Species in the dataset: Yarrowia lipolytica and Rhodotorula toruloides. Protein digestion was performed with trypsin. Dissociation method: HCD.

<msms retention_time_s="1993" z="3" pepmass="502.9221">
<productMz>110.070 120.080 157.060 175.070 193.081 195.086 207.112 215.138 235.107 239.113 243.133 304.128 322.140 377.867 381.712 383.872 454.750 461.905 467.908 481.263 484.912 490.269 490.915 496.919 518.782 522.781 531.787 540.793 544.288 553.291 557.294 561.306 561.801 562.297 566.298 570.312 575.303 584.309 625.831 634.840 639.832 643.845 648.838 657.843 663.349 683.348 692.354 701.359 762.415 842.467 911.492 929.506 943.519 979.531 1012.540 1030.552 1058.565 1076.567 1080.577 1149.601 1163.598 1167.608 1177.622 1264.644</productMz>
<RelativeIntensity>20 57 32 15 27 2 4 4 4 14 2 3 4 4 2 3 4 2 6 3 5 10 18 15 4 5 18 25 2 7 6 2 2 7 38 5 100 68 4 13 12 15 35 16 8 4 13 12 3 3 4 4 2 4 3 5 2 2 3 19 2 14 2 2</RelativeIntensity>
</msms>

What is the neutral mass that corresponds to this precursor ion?
First m/z − 1.00728, then × 3: 1505.744 Da.

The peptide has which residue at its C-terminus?
Residue: serine (S).

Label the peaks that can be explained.
193.08 → y2 +SS
239.11 → b2 +HT
454.75 → b8++
979.53 → b9 +A
490.27 → b9++
1080.58 → b10 +T
540.79 → b10++
1167.61 → b11 +S
584.31 → b11++
657.84 → b12++ +F
701.36 → b13++ +S
175.07 → y2-H2O
322.14 → y3-H2O
481.26 → b9-H2O++
531.79 → b10-H2O++
1149.60 → b11-H2O
575.30 → b11-H2O++
648.84 → b12-H2O++
692.35 → b13-H2O++
496.92 → precursor-H2O+++
207.11 → internal SF-CO
215.14 → internal TL
235.11 → internal SF
110.07 → imm(H)
120.08 → imm(F)

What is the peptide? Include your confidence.
HTTLRPTTATSFSS, high; alternatively HTLTRPTTATSFSS, very low
These differ by one swap of neighbours.

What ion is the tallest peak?
m/z 575.303, ion b11-H2O++, the first 11 residues (HTTLRPTTATS), charge 2+ after loss of water.